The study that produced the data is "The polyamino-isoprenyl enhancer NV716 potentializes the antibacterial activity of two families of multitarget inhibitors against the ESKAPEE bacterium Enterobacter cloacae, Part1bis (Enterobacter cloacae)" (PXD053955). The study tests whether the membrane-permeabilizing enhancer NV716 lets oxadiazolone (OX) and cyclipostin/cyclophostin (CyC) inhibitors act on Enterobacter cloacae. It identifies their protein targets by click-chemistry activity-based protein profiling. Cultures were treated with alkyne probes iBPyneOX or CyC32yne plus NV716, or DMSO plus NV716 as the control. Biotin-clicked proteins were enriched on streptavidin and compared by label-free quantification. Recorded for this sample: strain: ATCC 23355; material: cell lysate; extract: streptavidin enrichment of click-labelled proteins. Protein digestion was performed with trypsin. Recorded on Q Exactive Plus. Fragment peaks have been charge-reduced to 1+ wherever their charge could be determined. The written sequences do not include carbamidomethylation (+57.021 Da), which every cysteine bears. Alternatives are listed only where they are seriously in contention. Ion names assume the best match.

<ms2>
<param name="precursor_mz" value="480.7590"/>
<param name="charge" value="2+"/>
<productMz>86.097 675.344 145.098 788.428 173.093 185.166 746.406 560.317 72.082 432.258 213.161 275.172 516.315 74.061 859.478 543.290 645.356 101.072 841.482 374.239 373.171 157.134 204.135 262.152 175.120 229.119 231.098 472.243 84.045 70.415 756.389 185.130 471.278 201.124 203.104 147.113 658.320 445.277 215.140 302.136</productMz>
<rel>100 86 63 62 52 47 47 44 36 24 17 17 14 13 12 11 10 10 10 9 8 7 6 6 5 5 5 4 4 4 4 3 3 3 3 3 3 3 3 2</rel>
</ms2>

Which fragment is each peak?
175.120 y1 +R, 262.152 y2 +S, 432.258 y4 +GL, 560.317 y5 +Q, 675.344 y6 +D, 788.428 y7 +I, 173.093 b2 +TA, 543.290 y5-17, 658.320 y6-17, 74.061 a1, 145.098 a2, 472.243 precursor-17(2+), 157.134 internal-AI-28, 185.130 internal-AI, 201.124 internal-LS, 229.119 internal-ID, 84.045 imm(Q-17), 86.097 imm(L/I), 101.072 imm(Q)

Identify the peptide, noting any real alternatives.
TAIDQGLSR (confidence 0.99)

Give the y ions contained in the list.
y1, y2, y4, y5, y6 and y7.

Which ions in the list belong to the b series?
b2.